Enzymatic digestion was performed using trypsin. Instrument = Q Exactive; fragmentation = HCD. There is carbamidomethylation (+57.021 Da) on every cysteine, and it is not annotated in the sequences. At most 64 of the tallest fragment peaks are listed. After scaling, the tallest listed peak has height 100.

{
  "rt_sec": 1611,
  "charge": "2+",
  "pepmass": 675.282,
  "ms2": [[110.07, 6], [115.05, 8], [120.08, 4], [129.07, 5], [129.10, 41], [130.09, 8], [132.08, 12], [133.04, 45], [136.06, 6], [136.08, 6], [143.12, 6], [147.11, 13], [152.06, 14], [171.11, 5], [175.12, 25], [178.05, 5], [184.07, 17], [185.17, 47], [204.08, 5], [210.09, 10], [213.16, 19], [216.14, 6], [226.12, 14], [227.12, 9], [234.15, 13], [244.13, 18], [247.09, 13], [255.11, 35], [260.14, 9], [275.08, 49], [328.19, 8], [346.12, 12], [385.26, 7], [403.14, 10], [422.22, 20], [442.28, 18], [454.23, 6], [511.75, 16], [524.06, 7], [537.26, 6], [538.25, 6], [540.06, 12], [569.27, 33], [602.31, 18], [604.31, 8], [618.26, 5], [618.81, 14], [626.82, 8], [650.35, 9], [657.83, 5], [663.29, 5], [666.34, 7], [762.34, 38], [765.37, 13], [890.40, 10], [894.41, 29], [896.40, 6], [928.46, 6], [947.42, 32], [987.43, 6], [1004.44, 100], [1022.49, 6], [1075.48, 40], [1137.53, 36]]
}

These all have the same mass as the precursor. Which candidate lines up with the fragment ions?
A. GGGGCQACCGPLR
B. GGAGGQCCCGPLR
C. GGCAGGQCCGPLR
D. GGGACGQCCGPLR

C = GGCAGGQCCGPLR. Matched b and y ions per candidate: 7 for A, 7 for B, 15 for C and 10 for D.

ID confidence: high
Identified fragments:
115.05,b_2
133.04,immonium C(cam)
175.12,y_1
247.09,a_3
275.08,b_3
346.12,b_4
385.26,y_3
403.14,b_5
442.28,y_4
538.25,y_10++
602.31,y_5
618.26,y_11++
762.34,y_6
890.40,y_7
947.42,y_8
987.43,y_9-NH3
1004.44,y_9
1075.48,y_10
Looks chimeric with: LVDKEDIDTSSK (2+, m/z 675.35): y_1 147.11, b_2 213.16, y_2 234.15, b_3 328.19, y_4 422.22, y_5 537.26, y_7 765.37, y_8 894.41, b_8 928.46, y_10 1137.53